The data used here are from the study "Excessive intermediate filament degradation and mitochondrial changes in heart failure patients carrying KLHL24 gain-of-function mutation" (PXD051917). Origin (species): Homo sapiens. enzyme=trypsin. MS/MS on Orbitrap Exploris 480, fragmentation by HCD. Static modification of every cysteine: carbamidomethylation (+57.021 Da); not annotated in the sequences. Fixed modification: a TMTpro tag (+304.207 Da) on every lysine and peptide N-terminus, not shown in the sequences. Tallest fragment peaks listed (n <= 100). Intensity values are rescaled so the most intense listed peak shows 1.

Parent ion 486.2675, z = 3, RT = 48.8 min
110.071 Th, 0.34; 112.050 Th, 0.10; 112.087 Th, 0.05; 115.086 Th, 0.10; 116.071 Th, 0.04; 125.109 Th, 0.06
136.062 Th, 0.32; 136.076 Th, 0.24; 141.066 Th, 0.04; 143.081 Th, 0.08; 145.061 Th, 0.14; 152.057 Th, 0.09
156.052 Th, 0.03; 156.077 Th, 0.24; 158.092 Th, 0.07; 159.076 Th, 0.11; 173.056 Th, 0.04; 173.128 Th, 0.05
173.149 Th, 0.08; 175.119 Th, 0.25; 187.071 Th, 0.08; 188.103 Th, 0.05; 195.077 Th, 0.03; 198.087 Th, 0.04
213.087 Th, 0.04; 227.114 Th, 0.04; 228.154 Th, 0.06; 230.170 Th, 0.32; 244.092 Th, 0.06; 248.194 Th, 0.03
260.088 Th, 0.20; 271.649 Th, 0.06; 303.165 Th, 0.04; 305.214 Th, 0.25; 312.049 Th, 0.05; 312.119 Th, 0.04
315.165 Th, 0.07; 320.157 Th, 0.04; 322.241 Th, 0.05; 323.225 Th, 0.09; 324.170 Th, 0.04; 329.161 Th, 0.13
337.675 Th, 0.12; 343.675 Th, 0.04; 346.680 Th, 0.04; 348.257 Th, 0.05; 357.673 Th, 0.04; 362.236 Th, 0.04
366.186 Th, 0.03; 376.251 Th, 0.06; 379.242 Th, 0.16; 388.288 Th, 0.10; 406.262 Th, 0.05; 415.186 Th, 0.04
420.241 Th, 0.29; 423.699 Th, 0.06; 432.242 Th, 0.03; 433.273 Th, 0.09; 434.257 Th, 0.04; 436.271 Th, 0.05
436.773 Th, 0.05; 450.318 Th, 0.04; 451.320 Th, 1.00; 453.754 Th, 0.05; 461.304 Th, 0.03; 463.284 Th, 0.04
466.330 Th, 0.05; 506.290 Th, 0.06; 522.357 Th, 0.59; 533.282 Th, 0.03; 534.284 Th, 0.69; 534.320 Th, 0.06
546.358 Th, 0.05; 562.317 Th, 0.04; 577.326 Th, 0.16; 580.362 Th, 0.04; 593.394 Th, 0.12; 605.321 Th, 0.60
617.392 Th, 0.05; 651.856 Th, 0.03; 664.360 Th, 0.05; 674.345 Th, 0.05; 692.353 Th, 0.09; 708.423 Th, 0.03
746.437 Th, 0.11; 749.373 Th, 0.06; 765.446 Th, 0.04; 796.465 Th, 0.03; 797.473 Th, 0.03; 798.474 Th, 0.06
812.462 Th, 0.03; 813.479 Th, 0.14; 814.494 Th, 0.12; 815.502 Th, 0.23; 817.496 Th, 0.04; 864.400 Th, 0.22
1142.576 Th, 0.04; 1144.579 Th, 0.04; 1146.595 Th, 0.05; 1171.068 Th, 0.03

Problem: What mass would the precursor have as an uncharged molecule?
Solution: Multiplying (m/z − 1.00728) by 3 gives a neutral mass of 1455.781 Da.

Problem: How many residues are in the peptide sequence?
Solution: 9 residues in total.

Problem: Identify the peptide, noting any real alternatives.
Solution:
1) DNASGDAAK: firm

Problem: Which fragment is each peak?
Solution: 244.092 int(GDA), 260.088 int(SGD), 305.214 cleaved tag, 420.241 b1, 451.320 y1, 506.290 a2, 522.357 y2, 534.284 b2, 577.326 a3, 593.394 y3, 605.321 b3, 664.360 a4, 674.345 b4-H2O, 692.353 b4, 708.423 y4, 749.373 b5, 765.446 y5, 864.400 b6

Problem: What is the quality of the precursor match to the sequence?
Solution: The expected m/z is 486.2678, making the error -0.5 ppm.

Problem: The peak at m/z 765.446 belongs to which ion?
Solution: m/z 765.446 is assigned as y5, that is, the last 5 residues (GDAAK), charge 1+.

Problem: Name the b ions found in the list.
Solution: b1, b2, b3, b4, b5 and b6.